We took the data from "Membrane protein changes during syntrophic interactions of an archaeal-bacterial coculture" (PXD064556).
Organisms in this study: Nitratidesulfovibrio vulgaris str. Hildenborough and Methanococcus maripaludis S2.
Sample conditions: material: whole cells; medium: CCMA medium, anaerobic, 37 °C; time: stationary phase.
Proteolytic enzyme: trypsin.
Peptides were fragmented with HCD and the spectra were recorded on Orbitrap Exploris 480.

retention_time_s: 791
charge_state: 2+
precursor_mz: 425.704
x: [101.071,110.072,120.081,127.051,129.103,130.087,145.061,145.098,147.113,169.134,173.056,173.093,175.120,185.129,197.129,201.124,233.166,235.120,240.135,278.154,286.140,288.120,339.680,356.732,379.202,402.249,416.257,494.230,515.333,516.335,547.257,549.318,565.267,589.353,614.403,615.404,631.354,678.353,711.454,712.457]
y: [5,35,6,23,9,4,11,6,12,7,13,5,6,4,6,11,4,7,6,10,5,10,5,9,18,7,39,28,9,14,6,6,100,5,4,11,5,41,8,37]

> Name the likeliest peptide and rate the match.
GDIADTMK - firm, 99%

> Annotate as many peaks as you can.
129.103 (y1-H2O); 130.087 (y1-NH3); 145.061 (a2); 147.113 (y1); 173.056 (b2); 185.129 (int IA); 278.154 (y2); 286.140 (b3); 288.120 (int ADT); 339.680 (y6++); 379.202 (y3); 494.230 (y4); 547.257 (y5-H2O); 565.267 (y5); 678.353 (y6)
Another precursor seems to contribute: HPVIGIGR, 2+, precursor 424.76. Ions: 175.120 (y1); 235.120 (b2); 402.249 (y4); 515.333 (y5); 614.403 (y6); 711.454 (y7)